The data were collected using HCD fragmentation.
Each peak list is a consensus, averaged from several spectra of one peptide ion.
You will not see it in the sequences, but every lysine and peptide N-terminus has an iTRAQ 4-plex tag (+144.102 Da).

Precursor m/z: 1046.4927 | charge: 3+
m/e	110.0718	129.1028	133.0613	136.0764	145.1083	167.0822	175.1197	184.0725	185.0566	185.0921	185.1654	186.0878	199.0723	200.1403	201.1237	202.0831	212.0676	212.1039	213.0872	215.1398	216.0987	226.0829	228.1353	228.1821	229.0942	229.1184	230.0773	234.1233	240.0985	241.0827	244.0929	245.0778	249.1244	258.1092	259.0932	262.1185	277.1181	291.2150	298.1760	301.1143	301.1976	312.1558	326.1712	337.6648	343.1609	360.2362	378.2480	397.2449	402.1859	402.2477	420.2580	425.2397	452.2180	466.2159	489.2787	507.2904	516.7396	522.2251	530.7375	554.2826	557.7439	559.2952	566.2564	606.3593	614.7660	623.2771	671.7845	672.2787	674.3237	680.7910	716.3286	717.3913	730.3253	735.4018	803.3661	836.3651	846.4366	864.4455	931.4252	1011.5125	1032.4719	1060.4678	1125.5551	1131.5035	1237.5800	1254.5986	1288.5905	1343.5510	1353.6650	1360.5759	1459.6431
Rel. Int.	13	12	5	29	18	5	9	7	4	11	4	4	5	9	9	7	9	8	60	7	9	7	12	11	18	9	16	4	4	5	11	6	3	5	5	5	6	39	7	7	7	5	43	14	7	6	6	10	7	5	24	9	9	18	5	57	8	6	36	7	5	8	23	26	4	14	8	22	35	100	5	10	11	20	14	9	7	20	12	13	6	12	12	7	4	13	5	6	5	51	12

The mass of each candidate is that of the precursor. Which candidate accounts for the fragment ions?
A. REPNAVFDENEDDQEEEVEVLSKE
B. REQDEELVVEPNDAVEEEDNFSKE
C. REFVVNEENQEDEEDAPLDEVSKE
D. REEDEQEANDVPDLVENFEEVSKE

D, REEDEQEANDVPDLVENFEEVSKE. b and y ions matched to peaks: 3 for A, 4 for B, 5 for C and 26 for D.

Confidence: almost certain
Ions assigned:
m/z 145.11: tag ion
m/z 185.09: PD-CO internal
m/z 186.09: AN internal
m/z 201.12: DL-CO internal
m/z 202.08: ND-CO internal
m/z 213.09: PD internal
m/z 216.10: EN-CO internal
m/z 226.08: EN-H2O internal
m/z 229.12: DL internal
m/z 230.08: ND internal
m/z 234.12: NF-CO internal
m/z 240.10: EQ-H2O internal
m/z 241.08: EE-H2O internal
m/z 244.09: EN internal
m/z 245.08: ED internal
m/z 249.12: FE-CO internal
m/z 258.11: EQ internal
m/z 259.09: EE internal
m/z 262.12: NF internal
m/z 277.12: FE internal
m/z 301.11: AND internal
m/z 312.16: DVP internal
m/z 326.17: PDL internal
m/z 337.66: b4(2+)
m/z 343.16: VEN internal
m/z 360.24: SK internal
m/z 402.19: b5(2+)
m/z 402.25: y2-H2O
m/z 420.26: y2
m/z 425.24: VPDL internal
m/z 466.22: b6(2+)
m/z 489.28: y3-H2O
m/z 507.29: y3
m/z 522.23: b7-NH3(2+)
m/z 530.74: b7(2+)
m/z 554.28: PDLVE internal
m/z 557.74: b8-NH3(2+)
m/z 559.30: b3
m/z 566.26: b8(2+)
m/z 606.36: y4
m/z 614.77: b9-NH3(2+)
m/z 623.28: b9(2+)
m/z 671.78: b10-H2O(2+)
m/z 672.28: b10-NH3(2+)
m/z 674.32: b4
m/z 680.79: b10(2+)
m/z 717.39: y5-H2O
m/z 730.33: b11(2+)
m/z 735.40: y5
m/z 803.37: b5
m/z 836.37: b13(2+)
m/z 846.44: y6-H2O
m/z 864.45: y6
m/z 931.43: b6
m/z 1011.51: y7
m/z 1032.47: a7
m/z 1060.47: b7
m/z 1125.56: y8
m/z 1131.50: b8
m/z 1237.58: y9-NH3
m/z 1254.60: y9
m/z 1343.55: b10-NH3
m/z 1353.67: y10
m/z 1360.58: b10
m/z 1459.64: b11